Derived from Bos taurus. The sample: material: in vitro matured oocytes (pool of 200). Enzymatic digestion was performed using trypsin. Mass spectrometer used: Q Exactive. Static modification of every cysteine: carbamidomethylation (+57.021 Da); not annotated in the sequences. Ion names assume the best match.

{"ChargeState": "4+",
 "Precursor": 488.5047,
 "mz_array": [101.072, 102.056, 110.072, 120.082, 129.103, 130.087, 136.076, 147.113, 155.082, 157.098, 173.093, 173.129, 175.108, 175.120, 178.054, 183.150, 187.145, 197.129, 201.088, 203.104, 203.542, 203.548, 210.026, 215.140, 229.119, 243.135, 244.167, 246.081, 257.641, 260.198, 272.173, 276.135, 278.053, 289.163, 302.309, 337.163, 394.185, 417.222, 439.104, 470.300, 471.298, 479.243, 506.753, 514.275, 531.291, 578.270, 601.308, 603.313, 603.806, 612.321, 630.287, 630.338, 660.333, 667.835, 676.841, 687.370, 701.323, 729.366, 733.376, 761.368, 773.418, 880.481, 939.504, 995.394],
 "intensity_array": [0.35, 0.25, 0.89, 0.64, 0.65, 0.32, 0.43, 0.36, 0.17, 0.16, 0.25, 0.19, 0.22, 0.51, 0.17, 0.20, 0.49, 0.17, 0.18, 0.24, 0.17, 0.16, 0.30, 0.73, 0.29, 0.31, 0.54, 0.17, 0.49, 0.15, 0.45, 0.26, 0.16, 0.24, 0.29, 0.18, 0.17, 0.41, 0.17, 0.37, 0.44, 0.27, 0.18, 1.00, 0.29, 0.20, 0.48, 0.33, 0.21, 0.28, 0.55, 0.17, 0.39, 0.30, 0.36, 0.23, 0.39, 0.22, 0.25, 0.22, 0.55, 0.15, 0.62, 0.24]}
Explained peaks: y1 175.120 | y2 289.163 | y3 417.222 | y4 514.275 | y4++ 257.641 | y5 601.308 | y6 729.366 | y8 939.504 | y12++ 687.370 | b3 337.163 | b4 394.185 | b6 578.270 | b10++ 506.753 | b12-NH3++ 603.313 | imm Q 101.072 | imm H 110.072
First choice: AQHGPSPTVHPIQSPQNR, probability 99%
Monoisotopic mass: 1949.9820 Da
Error: +3.9 ppm
Explained intensity: 31%
Cleavages seen: 10 of 17
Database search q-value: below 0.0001
Source protein: Cytosolic arginine sensor for mTORC1 subunit 1 (CASTOR1, Q0V8A3)
Position in protein: 166-183
Neutral mass: 1949.990 Da